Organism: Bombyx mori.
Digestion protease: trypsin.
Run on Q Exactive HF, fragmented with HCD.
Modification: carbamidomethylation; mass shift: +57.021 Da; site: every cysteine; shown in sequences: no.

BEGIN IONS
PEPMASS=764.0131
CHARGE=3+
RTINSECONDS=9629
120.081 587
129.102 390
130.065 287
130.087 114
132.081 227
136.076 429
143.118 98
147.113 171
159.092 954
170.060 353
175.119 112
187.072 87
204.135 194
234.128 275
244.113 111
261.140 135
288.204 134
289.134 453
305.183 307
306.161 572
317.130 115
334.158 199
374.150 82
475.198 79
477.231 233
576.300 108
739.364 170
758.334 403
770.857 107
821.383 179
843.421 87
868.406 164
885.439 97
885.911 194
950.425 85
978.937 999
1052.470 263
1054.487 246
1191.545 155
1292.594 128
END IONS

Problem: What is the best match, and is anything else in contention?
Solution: WFGEETTFTHWEYVGDTGK
Probability: 99%
Not ruled out: n/a

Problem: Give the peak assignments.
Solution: immonium F = 120.081, y_1-H2O = 129.102, y_1-NH3 = 130.087, immonium Y = 136.076, y_1 = 147.113, immonium W = 159.092, int GE = 187.072, y_2 = 204.135, y_3 = 305.183, a_2 = 306.161, b_2 = 334.158, y_5 = 477.231, y_6 = 576.300, y_7 = 739.364, parent-NH3+++ = 758.334, y_13++ = 770.857, y_14++ = 821.383, y_8 = 868.406, y_15++ = 885.911, y_16++ = 950.425, y_17++ = 978.937, y_18++ = 1052.470, y_9 = 1054.487, y_10 = 1191.545, y_11 = 1292.594